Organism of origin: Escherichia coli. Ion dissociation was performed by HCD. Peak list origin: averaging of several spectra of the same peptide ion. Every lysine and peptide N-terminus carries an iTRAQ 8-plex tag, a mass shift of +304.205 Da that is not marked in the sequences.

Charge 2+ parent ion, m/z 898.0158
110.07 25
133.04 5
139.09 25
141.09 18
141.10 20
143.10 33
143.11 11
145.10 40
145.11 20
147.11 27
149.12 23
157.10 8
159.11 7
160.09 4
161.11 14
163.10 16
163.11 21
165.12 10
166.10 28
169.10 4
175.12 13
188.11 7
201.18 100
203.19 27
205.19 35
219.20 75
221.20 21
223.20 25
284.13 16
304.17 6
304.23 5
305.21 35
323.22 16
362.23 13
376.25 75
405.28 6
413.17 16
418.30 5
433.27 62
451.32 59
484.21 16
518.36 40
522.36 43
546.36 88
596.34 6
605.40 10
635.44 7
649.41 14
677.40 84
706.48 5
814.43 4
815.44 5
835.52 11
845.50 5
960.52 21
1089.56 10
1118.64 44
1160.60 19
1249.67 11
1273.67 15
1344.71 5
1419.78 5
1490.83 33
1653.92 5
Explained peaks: 451.32 y1+ +K, 522.36 y2+ +A, 635.44 y3+ +I, 706.48 y4+ +A, 835.52 y5+ +E, 1118.64 y8+ +PAD, 1249.67 y9+ +M, 1419.78 y11+ +GL, 376.25 b1+ +A, 433.27 b2+ +G, 546.36 b3+ +L, 677.40 b4+ +M, 845.50 b6+ +PA, 960.52 b7+ +D, 1089.56 b8+ +E, 1160.60 b9+ +A, 1273.67 b10+ +I, 1344.71 b11+ +A, 405.28 a2+, 518.36 a3+, 649.41 a4+, 141.10 internal-PA-CO, 169.10 internal-PA, 284.13 internal-PAD, 413.17 internal-PADE, 484.21 internal-PADEA, 305.21 tag ion
Best hit: AGLMPADEAIAK
Match probability: 99%
Other candidates: nothing close
Modified residues: only the fixed ones | Explained intensity: 50% | Protein: GTPase Der (der, P0A6P5) | Protein positions: 93-104 | Protein's organism: Escherichia coli | Order taken from the database: P5-A6